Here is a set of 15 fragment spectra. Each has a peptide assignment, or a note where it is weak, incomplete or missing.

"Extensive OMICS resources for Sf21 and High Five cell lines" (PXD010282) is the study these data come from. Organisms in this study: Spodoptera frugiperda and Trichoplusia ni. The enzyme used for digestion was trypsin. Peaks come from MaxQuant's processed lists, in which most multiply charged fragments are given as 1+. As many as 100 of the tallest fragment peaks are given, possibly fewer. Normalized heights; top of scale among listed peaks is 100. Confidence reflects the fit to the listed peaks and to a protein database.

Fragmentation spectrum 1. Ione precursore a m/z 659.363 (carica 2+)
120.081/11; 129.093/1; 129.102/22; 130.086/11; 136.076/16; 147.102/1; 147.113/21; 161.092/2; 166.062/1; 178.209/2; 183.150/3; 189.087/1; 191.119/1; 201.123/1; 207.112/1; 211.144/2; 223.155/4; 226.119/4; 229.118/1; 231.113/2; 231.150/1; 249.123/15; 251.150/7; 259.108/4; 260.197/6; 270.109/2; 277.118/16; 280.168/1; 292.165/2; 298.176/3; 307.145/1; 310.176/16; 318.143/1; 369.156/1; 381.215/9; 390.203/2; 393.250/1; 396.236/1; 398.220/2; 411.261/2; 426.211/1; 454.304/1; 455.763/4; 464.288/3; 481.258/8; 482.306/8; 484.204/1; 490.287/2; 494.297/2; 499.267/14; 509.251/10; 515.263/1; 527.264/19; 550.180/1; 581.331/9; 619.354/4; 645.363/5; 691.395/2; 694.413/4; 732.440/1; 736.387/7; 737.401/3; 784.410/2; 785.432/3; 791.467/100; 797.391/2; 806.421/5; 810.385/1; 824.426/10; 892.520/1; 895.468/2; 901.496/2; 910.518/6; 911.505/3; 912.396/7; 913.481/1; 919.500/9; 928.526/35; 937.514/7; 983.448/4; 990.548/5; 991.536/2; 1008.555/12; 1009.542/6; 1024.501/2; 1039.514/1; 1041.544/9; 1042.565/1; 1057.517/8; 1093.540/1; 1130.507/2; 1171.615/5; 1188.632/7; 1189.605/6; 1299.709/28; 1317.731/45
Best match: EFLHPISIAYK
P(correct): 0.99
PTMs: none
Formula: C64H96N14O16
Protein's organism: Trichoplusia ni
Precursor neutral mass: 1316.711 Da
Fragment matches:
immonium F 120.081
y(1)-H2O 129.102
y(1)-NH3 130.086
immonium Y 136.076
y(1) 147.113
int(PI-CO) 183.150
int(IS) 201.123
int(PI) 211.144
int(LH-CO) 223.155
a(2) 249.123
int(LH) 251.150
b(2)-H2O 259.108
b(2) 277.118
int(PIS-H2O) 280.168
y(2)-H2O 292.165
int(PIS) 298.176
y(2) 310.176
y(3) 381.215
b(3) 390.203
y(7)++ 396.236
int(FLH) 398.220
int(PISI) 411.261
y(8)-H2O++ 455.763
y(4) 494.297
a(4) 499.267
b(4)-H2O 509.251
b(4) 527.264
y(5) 581.331
int(PISIAY) 645.363
y(6) 694.413
b(6) 737.401
y(7) 791.467
b(7)-H2O 806.421
b(7) 824.426
y(8)-H2O 910.518
y(8)-NH3 911.505
b(8)-H2O 919.500
y(8) 928.526
b(8) 937.514
b(9)-H2O 990.548
b(9) 1008.555
b(10) 1171.615

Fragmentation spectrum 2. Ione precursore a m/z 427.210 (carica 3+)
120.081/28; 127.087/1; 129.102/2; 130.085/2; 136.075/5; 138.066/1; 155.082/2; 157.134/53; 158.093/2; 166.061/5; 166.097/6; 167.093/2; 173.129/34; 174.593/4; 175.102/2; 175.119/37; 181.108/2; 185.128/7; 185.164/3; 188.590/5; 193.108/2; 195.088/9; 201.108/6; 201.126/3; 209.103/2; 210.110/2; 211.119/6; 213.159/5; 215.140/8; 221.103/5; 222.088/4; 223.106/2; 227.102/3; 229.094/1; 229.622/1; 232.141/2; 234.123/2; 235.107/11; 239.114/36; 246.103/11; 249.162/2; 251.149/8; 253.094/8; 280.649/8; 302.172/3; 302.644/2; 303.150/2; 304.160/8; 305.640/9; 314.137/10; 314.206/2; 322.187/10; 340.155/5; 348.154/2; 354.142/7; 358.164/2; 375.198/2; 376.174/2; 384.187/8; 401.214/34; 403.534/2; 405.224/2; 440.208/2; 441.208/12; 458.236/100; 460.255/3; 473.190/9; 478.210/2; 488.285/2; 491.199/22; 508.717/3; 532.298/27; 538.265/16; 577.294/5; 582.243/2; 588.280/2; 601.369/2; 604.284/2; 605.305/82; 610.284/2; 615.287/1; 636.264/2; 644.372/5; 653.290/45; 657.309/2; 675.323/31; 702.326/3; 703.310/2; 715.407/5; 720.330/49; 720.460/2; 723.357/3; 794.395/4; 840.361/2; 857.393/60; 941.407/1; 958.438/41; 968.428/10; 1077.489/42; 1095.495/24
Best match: ALHTHDFGPER
P(correct): 0.99
PTMs: none
Formula: C56H82N18O17
Protein's organism: Trichoplusia ni
Precursor neutral mass: 1278.608 Da
Fragment matches:
immonium F 120.081
int(GP-CO) 127.087
int(GP) 155.082
a(2) 157.134
y(1)-NH3 158.093
y(1) 175.119
b(2) 185.128
y(3)++ 201.108
int(HT-CO) 211.119
int(HT-H2O) 221.103
int(PE) 227.102
y(4)++ 229.622
int(HT) 239.114
int(LH) 251.149
int(HD) 253.094
b(5)++ 280.649
y(2) 304.160
b(3) 322.187
int(THD) 354.142
int(HTH-H2O) 358.164
int(HTH) 376.174
y(3)-NH3 384.187
y(3) 401.214
y(10)+++ 403.534
b(4)-H2O 405.224
b(8)++ 440.208
y(4)-NH3 441.208
y(4) 458.236
int(HTHD) 491.199
y(5)-NH3 588.280
y(5) 605.305
b(6)-H2O 657.309
b(6) 675.323
y(6)-H2O 702.326
y(6)-NH3 703.310
y(6) 720.330
y(7)-NH3 840.361
y(7) 857.393
y(8)-NH3 941.407
y(8) 958.438
y(9)-H2O 1077.489
y(9) 1095.495

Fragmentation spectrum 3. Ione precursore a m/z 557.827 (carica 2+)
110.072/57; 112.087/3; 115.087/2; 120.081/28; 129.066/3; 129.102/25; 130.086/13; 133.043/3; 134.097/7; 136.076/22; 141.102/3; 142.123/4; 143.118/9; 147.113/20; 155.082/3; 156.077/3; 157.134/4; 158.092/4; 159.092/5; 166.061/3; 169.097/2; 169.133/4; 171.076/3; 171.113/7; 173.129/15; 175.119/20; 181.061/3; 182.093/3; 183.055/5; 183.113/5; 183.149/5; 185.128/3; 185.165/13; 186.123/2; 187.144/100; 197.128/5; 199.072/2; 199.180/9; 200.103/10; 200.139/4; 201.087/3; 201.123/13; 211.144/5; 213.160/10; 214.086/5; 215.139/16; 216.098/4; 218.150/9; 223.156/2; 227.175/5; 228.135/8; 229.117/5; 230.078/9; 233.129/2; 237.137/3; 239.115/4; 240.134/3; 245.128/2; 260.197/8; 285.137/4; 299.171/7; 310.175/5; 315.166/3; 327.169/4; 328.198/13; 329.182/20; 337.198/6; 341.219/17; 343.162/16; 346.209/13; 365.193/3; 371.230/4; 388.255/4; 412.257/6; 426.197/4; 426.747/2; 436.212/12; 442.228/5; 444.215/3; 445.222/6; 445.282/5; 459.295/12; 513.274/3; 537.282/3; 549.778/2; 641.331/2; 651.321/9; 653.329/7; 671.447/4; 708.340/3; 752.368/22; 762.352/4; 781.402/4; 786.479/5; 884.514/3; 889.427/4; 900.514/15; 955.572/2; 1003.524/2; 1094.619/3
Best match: TINDIVAQLK
P(correct): 0.99
PTMs: none
Formula: C49H87N13O16
Protein's organism: Spodoptera frugiperda
Precursor neutral mass: 1113.639 Da
Fragment matches:
y(1)-H2O 129.102
y(1)-NH3 130.086
y(1) 147.113
a(2) 187.144
b(2)-H2O 197.128
b(2) 215.139
y(2) 260.197
int(VAQ) 299.171
b(3) 329.182
int(IND) 343.162
y(3)-NH3 371.230
y(3) 388.255
int(IVAQ) 412.257
b(4)-H2O 426.197
int(NDIV) 442.228
b(4) 444.215
y(4) 459.295
y(6) 671.447
y(7) 786.479
y(8) 900.514

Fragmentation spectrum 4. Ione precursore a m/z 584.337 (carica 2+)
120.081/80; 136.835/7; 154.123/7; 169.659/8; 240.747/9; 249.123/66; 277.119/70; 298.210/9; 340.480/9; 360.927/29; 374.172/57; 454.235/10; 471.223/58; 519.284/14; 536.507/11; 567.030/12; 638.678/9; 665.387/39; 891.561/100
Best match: FELLYELLK
P(correct): 0.90
PTMs: none
Formula: C58H90N10O15
Precursor neutral mass: 1166.659 Da
Fragment matches:
immonium F 120.081
a(2) 249.123
b(2) 277.119
int(ELLY) 519.284
y(5) 665.387
y(7) 891.561

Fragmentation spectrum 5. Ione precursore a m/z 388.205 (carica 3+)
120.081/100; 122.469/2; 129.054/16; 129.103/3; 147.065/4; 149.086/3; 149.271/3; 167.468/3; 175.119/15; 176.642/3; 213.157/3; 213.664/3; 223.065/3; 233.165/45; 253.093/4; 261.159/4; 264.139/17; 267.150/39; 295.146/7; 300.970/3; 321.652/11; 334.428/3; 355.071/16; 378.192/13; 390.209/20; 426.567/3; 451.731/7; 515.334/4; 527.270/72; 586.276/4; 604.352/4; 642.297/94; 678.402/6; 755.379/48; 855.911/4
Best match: IFFIDHNTR
P(correct): 0.99
PTMs: none
Formula: C54H79N15O14
Precursor neutral mass: 1161.593 Da
Fragment matches:
immonium F 120.081
y(1) 175.119
a(2) 233.165
int(DH) 253.093
b(2) 261.159
y(4)++ 264.139
int(FF-CO) 267.150
int(FF) 295.146
y(5)++ 321.652
y(6)++ 378.192
y(3) 390.209
y(7)++ 451.731
y(4) 527.270
y(5) 642.297
y(6) 755.379

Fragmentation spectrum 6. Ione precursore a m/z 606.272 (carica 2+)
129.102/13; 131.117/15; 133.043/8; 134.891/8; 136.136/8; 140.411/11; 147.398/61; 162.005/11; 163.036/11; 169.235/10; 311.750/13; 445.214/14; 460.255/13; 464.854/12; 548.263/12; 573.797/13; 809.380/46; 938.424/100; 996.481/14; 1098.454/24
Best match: IC[+57.0215]EDAYNQAK
P(correct): 0.90
PTMs: carbamidomethylation on C2
Formula: C50H78N14O19S
Protein's organism: Trichoplusia ni
Precursor neutral mass: 1210.529 Da
Fragment matches:
y(1)-H2O 129.102
immonium C(cam) 133.043
y(4) 460.255
y(7) 809.380
y(8) 938.424
y(9) 1098.454

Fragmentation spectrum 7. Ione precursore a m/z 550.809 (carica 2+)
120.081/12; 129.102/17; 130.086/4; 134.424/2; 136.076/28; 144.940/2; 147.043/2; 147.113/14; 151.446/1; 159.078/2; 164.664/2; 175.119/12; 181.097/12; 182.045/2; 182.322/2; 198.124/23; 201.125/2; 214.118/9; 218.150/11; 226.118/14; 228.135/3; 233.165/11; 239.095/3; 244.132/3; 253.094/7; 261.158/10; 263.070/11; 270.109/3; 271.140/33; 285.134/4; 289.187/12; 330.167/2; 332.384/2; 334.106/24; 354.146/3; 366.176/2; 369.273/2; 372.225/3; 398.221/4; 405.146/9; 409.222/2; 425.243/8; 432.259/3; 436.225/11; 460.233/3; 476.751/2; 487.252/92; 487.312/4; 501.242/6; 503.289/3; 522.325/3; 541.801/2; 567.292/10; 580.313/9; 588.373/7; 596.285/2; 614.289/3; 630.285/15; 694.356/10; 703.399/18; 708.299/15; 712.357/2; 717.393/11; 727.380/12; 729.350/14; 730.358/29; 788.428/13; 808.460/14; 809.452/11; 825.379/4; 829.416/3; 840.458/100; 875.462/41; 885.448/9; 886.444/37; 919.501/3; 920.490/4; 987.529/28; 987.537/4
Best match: IFHDTLLNK
P(correct): 0.99
PTMs: none
Formula: C51H81N13O14
Protein's organism: Trichoplusia ni
Precursor neutral mass: 1099.603 Da
Fragment matches:
immonium F 120.081
y(1)-H2O 129.102
y(1)-NH3 130.086
y(1) 147.113
a(2) 233.165
y(2)-NH3 244.132
b(2) 261.158
int(DTL) 330.167
b(3) 398.221
parent-H2O++ 541.801
y(5) 588.373
b(5)-H2O 596.285
b(5) 614.289
y(6) 703.399
b(6) 727.380
b(7) 840.458
y(8) 987.529

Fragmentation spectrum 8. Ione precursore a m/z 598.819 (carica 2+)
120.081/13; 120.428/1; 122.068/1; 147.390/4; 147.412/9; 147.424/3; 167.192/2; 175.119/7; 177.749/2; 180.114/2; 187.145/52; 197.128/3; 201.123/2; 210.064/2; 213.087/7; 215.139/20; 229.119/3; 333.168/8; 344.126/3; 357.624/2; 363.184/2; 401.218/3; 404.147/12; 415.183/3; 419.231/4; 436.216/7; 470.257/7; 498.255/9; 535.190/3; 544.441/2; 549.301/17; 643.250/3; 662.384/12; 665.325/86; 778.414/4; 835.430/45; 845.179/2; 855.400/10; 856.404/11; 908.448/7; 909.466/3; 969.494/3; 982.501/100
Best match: TLFGLPYTER
P(correct): 0.99
PTMs: none
Formula: C56H85N13O16
Protein's organism: Trichoplusia ni
Precursor neutral mass: 1195.623 Da
Fragment matches:
immonium F 120.081
y(1) 175.119
a(2) 187.145
b(2)-H2O 197.128
b(2) 215.139
y(5)++ 333.168
b(4)-H2O 401.218
b(4) 419.231
y(5) 665.325
y(6) 778.414
y(7) 835.430
y(8) 982.501

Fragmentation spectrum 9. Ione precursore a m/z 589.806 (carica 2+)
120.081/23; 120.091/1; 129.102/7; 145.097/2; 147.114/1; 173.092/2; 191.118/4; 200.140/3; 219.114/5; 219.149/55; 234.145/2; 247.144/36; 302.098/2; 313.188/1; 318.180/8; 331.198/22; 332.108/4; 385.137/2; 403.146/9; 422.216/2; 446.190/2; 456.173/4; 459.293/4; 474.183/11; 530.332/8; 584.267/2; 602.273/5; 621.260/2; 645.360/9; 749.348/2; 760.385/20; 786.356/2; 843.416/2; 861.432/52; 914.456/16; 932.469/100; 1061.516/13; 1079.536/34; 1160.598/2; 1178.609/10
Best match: VFATDDAKPSK
P(correct): 0.99
PTMs: none
Formula: C52H83N13O18
Protein's organism: Trichoplusia ni
Precursor neutral mass: 1177.597 Da
Fragment matches:
immonium F 120.081
y(1)-H2O 129.102
int(AT-CO) 145.097
y(1) 147.114
int(AT) 173.092
int(FA-CO) 191.118
int(AK) 200.140
int(FA) 219.114
a(2) 219.149
y(2) 234.145
b(2) 247.144
int(DDA) 302.098
y(3)-H2O 313.188
b(3) 318.180
y(3) 331.198
int(TDD) 332.108
int(ATDD) 403.146
y(8)-H2O++ 422.216
y(4) 459.293
y(5) 530.332
y(6) 645.360
y(7) 760.385
y(8)-H2O 843.416
y(8) 861.432
y(9)-H2O 914.456
y(9) 932.469
y(10) 1079.536
parent 1178.609

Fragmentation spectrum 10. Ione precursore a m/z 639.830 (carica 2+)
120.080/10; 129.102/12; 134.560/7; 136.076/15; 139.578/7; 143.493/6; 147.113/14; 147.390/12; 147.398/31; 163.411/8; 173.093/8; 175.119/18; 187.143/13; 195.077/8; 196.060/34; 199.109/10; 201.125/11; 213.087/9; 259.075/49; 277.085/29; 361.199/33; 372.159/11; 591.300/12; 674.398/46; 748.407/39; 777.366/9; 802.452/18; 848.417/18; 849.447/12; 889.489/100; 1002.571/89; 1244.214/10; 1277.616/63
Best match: EM[+15.9949]LSQSLLWR
P(correct): 0.99
PTMs: oxidation on M2
Formula: C56H91N15O17S
Precursor neutral mass: 1277.645 Da
Fragment matches:
y(1) 175.119
int(LS) 201.125
b(2)-CH4SO 213.087
b(2)-H2O 259.075
b(2) 277.085
y(2) 361.199
b(3)-H2O 372.159
y(5) 674.398
y(6) 802.452
y(7) 889.489
y(8) 1002.571

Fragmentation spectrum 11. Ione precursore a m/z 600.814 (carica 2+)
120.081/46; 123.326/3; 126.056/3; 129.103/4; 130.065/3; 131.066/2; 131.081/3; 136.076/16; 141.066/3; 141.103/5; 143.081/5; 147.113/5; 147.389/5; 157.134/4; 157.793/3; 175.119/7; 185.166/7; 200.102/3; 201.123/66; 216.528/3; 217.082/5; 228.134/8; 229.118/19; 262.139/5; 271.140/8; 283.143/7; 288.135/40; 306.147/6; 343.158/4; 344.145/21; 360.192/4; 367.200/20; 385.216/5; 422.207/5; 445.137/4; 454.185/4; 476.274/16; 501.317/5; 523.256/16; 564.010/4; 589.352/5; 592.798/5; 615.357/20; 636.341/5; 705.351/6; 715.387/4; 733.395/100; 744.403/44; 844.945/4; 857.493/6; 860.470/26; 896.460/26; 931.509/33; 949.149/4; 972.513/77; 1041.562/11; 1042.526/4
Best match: DIDLENVNIR
P(correct): 0.99
PTMs: none
Formula: C50H85N15O19
Precursor neutral mass: 1199.613 Da
Fragment matches:
y(1) 175.119
a(2) 201.123
b(2) 229.118
b(3) 344.145
y(3)-NH3 385.216
y(4) 501.317
y(5) 615.357
y(6) 744.403
y(7) 857.493
y(8) 972.513

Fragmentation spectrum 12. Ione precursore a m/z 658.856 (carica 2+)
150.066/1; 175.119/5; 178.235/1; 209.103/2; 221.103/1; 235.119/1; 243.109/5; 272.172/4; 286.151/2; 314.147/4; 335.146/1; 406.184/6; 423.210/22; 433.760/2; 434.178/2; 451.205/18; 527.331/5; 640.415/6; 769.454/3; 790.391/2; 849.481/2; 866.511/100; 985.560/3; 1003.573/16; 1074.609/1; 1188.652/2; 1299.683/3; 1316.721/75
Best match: GANAHPELPAALR
P(correct): 0.99
PTMs: none
Formula: C57H93N19O17
Protein's organism: Trichoplusia ni
Precursor neutral mass: 1315.697 Da
Fragment matches:
y(1) 175.119
int(AH) 209.103
int(HP) 235.119
b(3) 243.109
a(4) 286.151
b(4) 314.147
a(5) 423.210
y(8)++ 433.760
b(5)-NH3 434.178
b(5) 451.205
y(5) 527.331
y(6) 640.415
y(7) 769.454
b(8) 790.391
y(8)-NH3 849.481
y(8) 866.511
y(9)-H2O 985.560
y(9) 1003.573
y(10) 1074.609
y(11) 1188.652

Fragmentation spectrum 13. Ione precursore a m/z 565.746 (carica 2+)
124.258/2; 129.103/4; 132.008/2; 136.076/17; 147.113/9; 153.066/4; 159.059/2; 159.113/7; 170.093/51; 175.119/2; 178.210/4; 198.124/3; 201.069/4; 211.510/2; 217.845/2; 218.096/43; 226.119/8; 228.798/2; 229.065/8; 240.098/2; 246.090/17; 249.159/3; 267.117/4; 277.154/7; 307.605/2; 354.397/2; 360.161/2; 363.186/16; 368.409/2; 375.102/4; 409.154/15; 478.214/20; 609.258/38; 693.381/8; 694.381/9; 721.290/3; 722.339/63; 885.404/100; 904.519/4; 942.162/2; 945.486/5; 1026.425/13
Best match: NMYLMDSEK
P(correct): 0.99
PTMs: none
Formula: C47H75N11O17S2
Protein's organism: Trichoplusia ni
Precursor neutral mass: 1129.477 Da
Fragment matches:
y(1)-H2O 129.103
immonium Y 136.076
y(1) 147.113
a(2) 218.096
b(2)-NH3 229.065
b(2) 246.090
int(YL-CO) 249.159
int(YL) 277.154
int(LMD) 360.161
y(3) 363.186
b(3) 409.154
y(4) 478.214
y(5) 609.258
y(6) 722.339
y(7) 885.404

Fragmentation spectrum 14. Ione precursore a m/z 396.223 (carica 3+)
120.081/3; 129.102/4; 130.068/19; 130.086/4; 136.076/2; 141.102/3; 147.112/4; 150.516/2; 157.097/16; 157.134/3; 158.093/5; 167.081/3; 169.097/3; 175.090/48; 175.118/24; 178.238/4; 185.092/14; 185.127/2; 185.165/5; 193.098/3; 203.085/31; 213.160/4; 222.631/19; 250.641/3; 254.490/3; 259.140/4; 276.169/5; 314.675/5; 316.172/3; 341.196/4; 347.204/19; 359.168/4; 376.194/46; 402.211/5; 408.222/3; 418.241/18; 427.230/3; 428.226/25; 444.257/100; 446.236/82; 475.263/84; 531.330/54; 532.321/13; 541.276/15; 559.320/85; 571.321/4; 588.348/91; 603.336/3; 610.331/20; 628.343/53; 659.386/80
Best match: RTTSLPSPATR
P(correct): 0.99
PTMs: none
Formula: C49H87N17O17
Protein's organism: Trichoplusia ni
Precursor neutral mass: 1185.647 Da
Fragment matches:
int(PA-CO) 141.102
int(PS-CO) 157.097
y(1)-NH3 158.093
int(PS-H2O) 167.081
int(PA) 169.097
y(1) 175.118
int(PS) 185.092
y(4)++ 222.631
y(2)-NH3 259.140
y(2) 276.169
y(6)++ 314.675
b(3)-H2O 341.196
y(3) 347.204
a(4) 418.241
y(4)-NH3 427.230
b(4)-H2O 428.226
y(4) 444.257
b(4) 446.236
b(5) 559.320
y(6)-H2O 610.331
y(6) 628.343

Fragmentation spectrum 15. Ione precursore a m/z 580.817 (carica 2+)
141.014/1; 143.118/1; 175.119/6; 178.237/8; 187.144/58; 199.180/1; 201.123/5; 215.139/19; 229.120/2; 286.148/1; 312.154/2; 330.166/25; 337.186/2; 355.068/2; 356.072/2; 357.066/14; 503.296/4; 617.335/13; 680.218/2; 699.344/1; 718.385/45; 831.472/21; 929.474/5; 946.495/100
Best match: TLDITNSLQR
P(correct): 0.55
Next best: TLDLTNSLQR - 0.45
Precursor neutral mass: 1159.619 Da
Fragment matches for the first candidate:
y(1) 175.119
a(2) 187.144
int(SL) 201.123
b(2) 215.139
int(LD) 229.120
y(2)-NH3 286.148
b(3)-H2O 312.154
b(3) 330.166
y(4) 503.296
y(5) 617.335
y(6) 718.385
y(7) 831.472
y(8)-NH3 929.474
y(8) 946.495